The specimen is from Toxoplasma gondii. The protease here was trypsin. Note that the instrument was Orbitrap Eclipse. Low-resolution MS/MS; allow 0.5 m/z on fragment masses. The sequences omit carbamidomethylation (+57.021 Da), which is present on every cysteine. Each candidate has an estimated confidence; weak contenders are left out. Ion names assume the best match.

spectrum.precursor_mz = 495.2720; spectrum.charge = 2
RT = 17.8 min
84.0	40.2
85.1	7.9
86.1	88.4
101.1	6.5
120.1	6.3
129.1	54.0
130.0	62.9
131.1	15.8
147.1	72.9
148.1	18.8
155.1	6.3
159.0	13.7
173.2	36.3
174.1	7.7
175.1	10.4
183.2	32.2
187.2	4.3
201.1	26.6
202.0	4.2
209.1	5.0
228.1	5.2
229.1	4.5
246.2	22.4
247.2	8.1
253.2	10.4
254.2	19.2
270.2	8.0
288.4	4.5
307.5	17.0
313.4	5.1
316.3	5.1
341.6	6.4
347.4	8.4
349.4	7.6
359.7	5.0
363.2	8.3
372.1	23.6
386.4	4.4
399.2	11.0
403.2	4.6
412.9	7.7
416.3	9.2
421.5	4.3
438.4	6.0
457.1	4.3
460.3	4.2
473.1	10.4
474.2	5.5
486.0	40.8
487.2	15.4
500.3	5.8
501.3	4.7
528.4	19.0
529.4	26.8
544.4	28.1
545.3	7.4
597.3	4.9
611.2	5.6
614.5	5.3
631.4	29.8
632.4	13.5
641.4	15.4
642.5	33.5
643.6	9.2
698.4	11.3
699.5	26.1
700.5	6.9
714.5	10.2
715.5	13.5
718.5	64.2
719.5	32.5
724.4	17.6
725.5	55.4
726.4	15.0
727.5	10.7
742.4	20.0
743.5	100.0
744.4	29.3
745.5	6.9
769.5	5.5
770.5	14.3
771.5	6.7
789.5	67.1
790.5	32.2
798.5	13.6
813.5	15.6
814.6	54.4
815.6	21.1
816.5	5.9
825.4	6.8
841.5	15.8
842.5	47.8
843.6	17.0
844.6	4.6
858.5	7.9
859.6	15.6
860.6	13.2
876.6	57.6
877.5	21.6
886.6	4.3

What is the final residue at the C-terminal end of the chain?
R, that is, arginine.

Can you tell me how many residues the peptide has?
10 amino acid residues.

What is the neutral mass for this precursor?
Evaluating 2 × (m/z − 1.00728) gives 988.529 Da.

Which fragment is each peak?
{"y(1)+ +R": 175.1, "y(3)+ +QL": 416.3, "y(5)+ +GA": 544.4, "y(6)+ +S": 631.4, "y(6)++": 316.3, "y(7)+ +S": 718.5, "y(7)++": 359.7, "y(8)+ +A": 789.5, "y(9)+ +S": 876.6, "b(2)+ +LS": 201.1, "y(2)-H2O+": 270.2, "y(6)-NH3+": 614.5, "y(9)-H2O+": 858.5, "b(2)-H2O+": 183.2, "b(3)-H2O+": 254.2, "b(9)-NH3+": 798.5, "a(2)+": 173.2, "precursor-H2O++": 486.0, "y(5)+ iso1": 545.3, "y(6)+ iso1": 632.4, "y(7)+ iso1": 719.5, "y(8)+ iso1": 790.5, "y(9)+ iso1": 877.5}

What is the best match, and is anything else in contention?
LSASSGAQLR
Assignment confidence: high

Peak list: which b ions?
b2.

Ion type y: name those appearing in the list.
y1, y3, y5, y6, y7, y8 and y9.